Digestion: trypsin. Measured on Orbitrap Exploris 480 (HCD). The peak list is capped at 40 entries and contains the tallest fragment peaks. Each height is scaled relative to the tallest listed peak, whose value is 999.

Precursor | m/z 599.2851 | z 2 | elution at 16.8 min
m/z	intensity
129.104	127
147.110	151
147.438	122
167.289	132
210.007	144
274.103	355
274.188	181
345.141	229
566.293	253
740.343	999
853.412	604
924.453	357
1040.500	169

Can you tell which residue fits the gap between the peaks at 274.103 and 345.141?
For a gap of 71.038, the match is alanine (A), with residue mass 71.037.

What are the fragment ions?
274.188	y2+ +VR
566.293	y4+ +YE
740.343	y5+ +C[Propionamide]
853.412	y6+ +L
924.453	y7+ +A
274.103	b3+ +TGD
345.141	b4+ +A

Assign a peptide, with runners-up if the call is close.
TGDALC[Propionamide]YEVR, 0.90